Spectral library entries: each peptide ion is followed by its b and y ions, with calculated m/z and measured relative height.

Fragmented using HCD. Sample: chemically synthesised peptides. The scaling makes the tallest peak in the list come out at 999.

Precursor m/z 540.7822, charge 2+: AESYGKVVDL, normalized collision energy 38
132.102 / 410 "y1"
201.087 / 999 "b2"
247.129 / 420 "y2"
288.119 / 190 "b3"
346.197 / 30 "y3"
445.266 / 20 "y4"
451.182 / 10 "b4"
508.204 / 30 "b5"
573.361 / 60 "y5"
630.382 / 240 "y6"
636.299 / 50 "b6"
735.367 / 150 "b7"
793.445 / 50 "y7"
834.436 / 30 "b8"
880.477 / 60 "y8"
949.463 / 20 "b9"

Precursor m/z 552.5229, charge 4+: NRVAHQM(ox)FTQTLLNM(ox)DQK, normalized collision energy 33
147.113 / 280 "y1"
275.171 / 146 "y2"
289.662 / 53 "b5++"
353.691 / 173 "b6++"
382.684 / 107 "y6++"
390.198 / 146 "y3"
427.208 / 440 "b7++"
444.216 / 93 "b11+++"
500.743 / 360 "b8++"
537.234 / 133 "y4"
551.267 / 573 "b9++"
578.316 / 320 "b5"
615.296 / 759 "b10++"
651.277 / 813 "y5"
665.820 / 559 "b11++"
677.837 / 67 "y11++"
706.374 / 133 "b6"
722.362 / 146 "b12++"
764.361 / 999 "y6"
778.904 / 107 "b13++"
853.410 / 120 "b7"
877.445 / 120 "y7"
978.492 / 53 "y8"

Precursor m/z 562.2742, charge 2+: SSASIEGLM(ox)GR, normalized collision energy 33
175.071 / 210 "b2"
175.119 / 40 "y1"
232.140 / 80 "y2"
246.108 / 120 "b3"
333.140 / 180 "b4"
379.176 / 100 "y3"
396.208 / 30 "y7++"
446.225 / 10 "b5"
492.260 / 70 "y4"
549.281 / 659 "y5"
678.324 / 999 "y6"
791.408 / 290 "y7"
878.440 / 360 "y8"
949.477 / 120 "y9"

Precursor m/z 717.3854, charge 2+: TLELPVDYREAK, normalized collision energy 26
147.113 / 20 "y1"
215.139 / 300 "b2"
218.150 / 50 "y2"
344.182 / 589 "b3"
457.266 / 140 "b4"
489.256 / 220 "y8++"
545.798 / 190 "y9++"
610.320 / 170 "y10++"
666.357 / 140 "y5"
666.862 / 30 "y11++"
768.414 / 10 "b7"
781.384 / 40 "y6"
880.452 / 40 "y7"
977.505 / 999 "y8"
1090.589 / 120 "y9"
1216.621 / 30 "b10"
1219.632 / 130 "y10"
1287.658 / 10 "b11"

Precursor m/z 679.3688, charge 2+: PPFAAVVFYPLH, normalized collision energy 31
156.077 / 999 "y1"
195.113 / 20 "b2"
269.161 / 60 "y2"
342.181 / 90 "b3"
366.214 / 519 "y3"
413.218 / 140 "b4"
484.255 / 170 "b5"
529.277 / 100 "y4"
583.324 / 260 "b6"
630.842 / 80 "y11++"
676.345 / 70 "y5"
682.392 / 280 "b7"
775.414 / 130 "y6"
829.461 / 310 "b8"
874.482 / 60 "y7"
945.519 / 70 "y8"
992.524 / 280 "b9"
1016.556 / 80 "y9"
1089.577 / 30 "b10"
1163.625 / 50 "y10"
1202.661 / 120 "b11"
1260.678 / 50 "y11"

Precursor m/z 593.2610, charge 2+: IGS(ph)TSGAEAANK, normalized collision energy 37
147.113 / 340 "y1"
171.113 / 390 "b2"
261.156 / 709 "y2"
332.193 / 490 "y3"
338.111 / 160 "b3"
374.185 / 40 "y8++"
403.230 / 699 "y4"
532.273 / 380 "y5"
603.310 / 270 "y6"
660.331 / 829 "y7"
747.363 / 999 "y8"
848.411 / 210 "y9"
1015.409 / 30 "y10"
1072.431 / 40 "y11"